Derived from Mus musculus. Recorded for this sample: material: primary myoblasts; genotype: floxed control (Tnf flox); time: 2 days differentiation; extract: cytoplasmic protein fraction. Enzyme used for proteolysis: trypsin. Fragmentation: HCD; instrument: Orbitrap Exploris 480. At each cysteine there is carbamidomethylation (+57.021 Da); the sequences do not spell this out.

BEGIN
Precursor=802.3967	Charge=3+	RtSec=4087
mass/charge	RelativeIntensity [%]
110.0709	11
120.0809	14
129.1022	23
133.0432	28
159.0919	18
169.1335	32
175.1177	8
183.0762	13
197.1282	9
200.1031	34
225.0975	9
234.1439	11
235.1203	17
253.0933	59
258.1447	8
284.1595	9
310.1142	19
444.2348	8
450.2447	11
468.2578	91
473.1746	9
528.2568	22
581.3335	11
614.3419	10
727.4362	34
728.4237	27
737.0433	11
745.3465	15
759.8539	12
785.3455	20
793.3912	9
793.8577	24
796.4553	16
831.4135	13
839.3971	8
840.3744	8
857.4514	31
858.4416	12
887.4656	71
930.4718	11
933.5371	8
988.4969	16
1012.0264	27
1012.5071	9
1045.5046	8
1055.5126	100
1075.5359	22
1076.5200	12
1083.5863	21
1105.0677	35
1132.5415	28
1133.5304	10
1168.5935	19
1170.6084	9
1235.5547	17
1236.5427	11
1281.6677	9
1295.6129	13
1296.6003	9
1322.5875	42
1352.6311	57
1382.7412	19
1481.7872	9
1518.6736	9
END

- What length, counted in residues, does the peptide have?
  Peptide length = 21 residues.

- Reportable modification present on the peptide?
  No, nothing to report.

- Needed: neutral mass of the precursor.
  With 1.00728 as the proton mass, (m/z − 1.00728) × 3 = 2404.168 Da.

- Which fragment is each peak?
  y2 +SK 234.1439
y4 +PH 468.2578
y5 +I 581.3335
y7 +EF 857.4514
y8 +M 988.4969
y9 +S 1075.5359
y10 +C 1235.5547
y11 +S 1322.5875
y13 2+ +PV 759.8539
b6 614.3419
b7 +L 727.4362
b8 +C 887.4656
b8 2+ 444.2348
b10 +PV 1083.5863
b11 +S 1170.6084
b15 2+ 839.3971
y1-H2O 129.1022
y4-H2O 450.2447
internal-SLG 258.1447
internal-PVS 284.1595
immonium H 110.0709
immonium F 120.0809
immonium C(cam) 133.0432

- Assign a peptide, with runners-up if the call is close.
  KLDSLGLCPVSCSMEFIPHSK
Probability correct: 0.99
Also possible: none

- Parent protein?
  Translational activator of cytochrome c oxidase 1 (Taco1, Q8K0Z7), residues 242 to 262.

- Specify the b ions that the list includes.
  b6, b7, b8, b10, b11 and b15.

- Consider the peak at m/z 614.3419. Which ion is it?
  The annotation at m/z 614.3419 is b6, which stands for the first 6 residues (KLDSLG), charge 1+.